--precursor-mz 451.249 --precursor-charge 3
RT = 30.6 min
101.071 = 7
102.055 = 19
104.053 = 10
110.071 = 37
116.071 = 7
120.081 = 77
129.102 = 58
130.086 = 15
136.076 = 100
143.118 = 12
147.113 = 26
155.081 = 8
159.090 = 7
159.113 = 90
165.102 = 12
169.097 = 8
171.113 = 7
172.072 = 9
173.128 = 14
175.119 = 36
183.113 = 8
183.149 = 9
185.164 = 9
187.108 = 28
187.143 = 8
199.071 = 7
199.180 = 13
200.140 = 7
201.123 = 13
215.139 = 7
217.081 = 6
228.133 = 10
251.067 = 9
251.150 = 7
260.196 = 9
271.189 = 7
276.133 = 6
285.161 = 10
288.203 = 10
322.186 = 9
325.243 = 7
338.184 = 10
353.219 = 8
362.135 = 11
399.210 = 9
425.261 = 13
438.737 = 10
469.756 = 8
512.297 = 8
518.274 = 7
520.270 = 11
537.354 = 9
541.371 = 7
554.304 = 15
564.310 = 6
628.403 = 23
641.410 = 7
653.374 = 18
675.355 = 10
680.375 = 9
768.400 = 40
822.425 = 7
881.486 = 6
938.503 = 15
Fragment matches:
| m/z | ion |
|---|---|
| 102.06 | immonium E |
| 110.07 | immonium H |
| 159.11 | a2 |
| 169.10 | b2-H2O |
| 175.12 | y1 |
| 187.11 | b2 |
| 288.20 | y2 |
| 425.26 | y3 |
| 469.76 | y8^2 |
| 554.30 | y4 |
| 653.37 | y5 |
| 768.40 | y6 |
| 881.49 | y7 |
| 938.50 | y8 |
Putative peptide: SVLNGLDVEHIR
Match confidence: 0.99
Modifications: none
Chemical formula: C58H98N18O19
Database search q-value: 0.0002

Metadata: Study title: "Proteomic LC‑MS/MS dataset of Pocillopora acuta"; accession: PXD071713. In terms of species, the sample is from Pocillopora acuta. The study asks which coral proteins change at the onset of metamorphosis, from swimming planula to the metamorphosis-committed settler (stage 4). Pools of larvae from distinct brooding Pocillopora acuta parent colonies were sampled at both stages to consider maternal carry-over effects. The sample: material: whole larvae (pool of 10); time: stage 4 settler. Protein digestion was performed with trypsin. Setup: Q Exactive HF, HCD.